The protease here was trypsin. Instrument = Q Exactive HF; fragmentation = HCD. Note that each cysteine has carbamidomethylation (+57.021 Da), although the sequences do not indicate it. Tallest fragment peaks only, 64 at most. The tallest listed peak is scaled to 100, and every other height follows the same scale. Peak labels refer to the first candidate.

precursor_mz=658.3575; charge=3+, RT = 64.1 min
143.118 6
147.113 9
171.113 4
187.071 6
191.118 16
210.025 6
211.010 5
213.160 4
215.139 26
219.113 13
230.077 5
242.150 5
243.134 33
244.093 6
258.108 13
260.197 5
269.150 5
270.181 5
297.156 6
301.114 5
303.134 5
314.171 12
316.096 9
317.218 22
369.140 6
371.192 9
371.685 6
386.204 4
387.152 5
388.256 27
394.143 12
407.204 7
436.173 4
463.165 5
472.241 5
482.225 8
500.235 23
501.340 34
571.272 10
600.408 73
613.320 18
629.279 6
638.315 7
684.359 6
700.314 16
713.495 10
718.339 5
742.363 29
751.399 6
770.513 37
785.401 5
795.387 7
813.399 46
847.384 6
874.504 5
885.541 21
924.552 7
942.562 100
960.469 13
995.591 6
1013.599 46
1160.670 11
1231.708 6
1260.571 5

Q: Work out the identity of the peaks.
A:
| m/z | ion |
|---|---|
| 147.113 | y1 |
| 260.197 | y2 |
| 317.218 | y3 |
| 388.256 | y4 |
| 501.340 | y5 |
| 600.408 | y6 |
| 713.495 | y7 |
| 770.513 | y8 |
| 885.541 | y9 |
| 942.562 | y10 |
| 1013.599 | y11 |
| 1160.670 | y12 |
| 1231.708 | y13 |
| 243.134 | b2 |
| 314.171 | b3 |
| 371.192 | b4 |
| 500.235 | b5 |
| 613.320 | b6 |
| 742.363 | b7 |
| 813.399 | b8 |
| 960.469 | b9 |
| 1260.571 | b13 |
| 924.552 | y10-H2O |
| 995.591 | y11-H2O |
| 482.225 | b5-H2O |
| 795.387 | b8-H2O |
| 215.139 | a2 |
| 472.241 | a5 |
| 785.401 | a8 |
| 143.118 | internal GI-CO |
| 171.113 | internal GI |
| 187.071 | internal GE |
| 191.118 | internal AF-CO |
| 213.160 | internal IV |
| 219.113 | internal AF |
| 230.077 | internal GDG |
| 242.150 | internal LAG |
| 244.093 | internal AGD |
| 258.108 | internal EAG |
| 270.181 | internal GIV |
| 301.114 | internal AGDG |
| 387.152 | internal EAGE |

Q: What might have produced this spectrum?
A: LEAGEIEAFAGDGIVLAGLK
How sure: firm

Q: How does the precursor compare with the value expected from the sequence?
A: Against the calculated m/z of 658.3578, the error is -0.5 ppm.

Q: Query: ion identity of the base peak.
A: The annotation at m/z 942.562 is y10, which stands for the last 10 residues (GDGIVLAGLK), charge 1+.